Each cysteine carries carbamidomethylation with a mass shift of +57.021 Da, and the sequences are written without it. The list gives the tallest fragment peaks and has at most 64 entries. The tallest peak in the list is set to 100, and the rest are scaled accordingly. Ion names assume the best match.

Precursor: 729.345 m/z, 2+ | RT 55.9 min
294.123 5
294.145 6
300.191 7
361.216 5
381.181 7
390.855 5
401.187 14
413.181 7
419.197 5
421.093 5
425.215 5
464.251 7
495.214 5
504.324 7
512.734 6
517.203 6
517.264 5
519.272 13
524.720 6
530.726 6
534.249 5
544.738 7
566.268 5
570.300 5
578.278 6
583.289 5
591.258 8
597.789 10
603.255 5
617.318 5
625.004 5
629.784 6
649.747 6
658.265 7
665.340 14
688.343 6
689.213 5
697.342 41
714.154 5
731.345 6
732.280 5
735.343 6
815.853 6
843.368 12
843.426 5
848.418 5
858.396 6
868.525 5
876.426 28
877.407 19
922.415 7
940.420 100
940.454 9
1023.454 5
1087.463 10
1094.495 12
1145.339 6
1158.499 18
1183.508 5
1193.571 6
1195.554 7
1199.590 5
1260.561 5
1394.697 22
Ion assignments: y2 +M[Oxidation]K 294.145, y3 +S 381.181, y6 +WEF 843.368, y7 +P 940.420, y8 +M[Oxidation] 1087.463, y9 +A 1158.499, b3 +TVV 300.191, y4-CH4SO 464.251, y6-H2O++ 413.181, y7-CH4SO 876.426, y7-H2O 922.415, y8-CH4SO 1023.454, y9-CH4SO 1094.495, parent-CH4SO++ 697.342
Sequences that fit:
1. TVVAM[Oxidation]PWEFSM[Oxidation]K (65%)
2. TVVSMPWEFSM[Oxidation]K (35%)
Precursor neutral mass: 1456.675 Da

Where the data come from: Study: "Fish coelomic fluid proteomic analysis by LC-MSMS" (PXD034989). Protease used: trypsin. Instrument used: timsTOF Pro.